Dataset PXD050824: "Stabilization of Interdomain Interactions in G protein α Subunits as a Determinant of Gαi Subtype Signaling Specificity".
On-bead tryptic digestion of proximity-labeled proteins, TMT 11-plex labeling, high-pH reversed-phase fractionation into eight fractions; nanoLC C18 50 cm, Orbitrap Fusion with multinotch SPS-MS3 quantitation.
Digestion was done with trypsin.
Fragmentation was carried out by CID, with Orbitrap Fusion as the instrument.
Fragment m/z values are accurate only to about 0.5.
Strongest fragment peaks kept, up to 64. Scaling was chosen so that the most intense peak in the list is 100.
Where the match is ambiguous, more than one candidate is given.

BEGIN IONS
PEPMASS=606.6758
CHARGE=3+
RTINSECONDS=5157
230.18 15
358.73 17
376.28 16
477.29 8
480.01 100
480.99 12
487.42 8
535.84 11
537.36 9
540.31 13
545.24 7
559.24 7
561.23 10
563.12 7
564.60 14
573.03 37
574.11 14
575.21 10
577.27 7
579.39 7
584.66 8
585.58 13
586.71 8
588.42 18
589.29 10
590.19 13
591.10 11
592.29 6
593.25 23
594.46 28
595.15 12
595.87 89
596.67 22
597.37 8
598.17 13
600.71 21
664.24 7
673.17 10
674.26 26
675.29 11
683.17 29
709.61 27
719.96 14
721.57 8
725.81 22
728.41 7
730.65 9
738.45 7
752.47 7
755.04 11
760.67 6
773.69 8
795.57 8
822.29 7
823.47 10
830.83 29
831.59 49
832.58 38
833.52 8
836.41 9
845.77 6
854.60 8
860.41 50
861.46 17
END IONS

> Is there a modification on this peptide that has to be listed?
Yes, report a TMT 6/10/11-plex tag on the N-terminus and a TMT 6/10/11-plex tag on K12.

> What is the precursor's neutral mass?
Computed: 1817.006 Da. Method: (m/z − 1.00728) × 3.

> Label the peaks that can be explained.
480.01: y(6)++
860.41: b(6)
573.03: y(8)++
674.26: b(4) or y(10)++
358.73: y(7)+++ or y(4)++
861.46: b(6) isotope
376.28: y(1)
537.36: y(7)++
487.42: b(7)++
728.41: b(5)-NH3
559.24: b(3)

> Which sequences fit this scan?
[TMT6plex]-NQSDADLEALRK[TMT6plex]
Match confidence: almost certain

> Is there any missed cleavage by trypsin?
No cut occurred after R11, so the count is 1.

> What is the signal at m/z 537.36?
The peak at m/z 537.36 is assigned to y(7)++, which represents the last 7 residues (DLEALRK), charge 2+.

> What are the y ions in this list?
y1, y6, y7 and y8.

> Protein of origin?
Apoptosis-stimulating of p53 protein 2 (TP53BP2, Q13625), residues 712 to 723.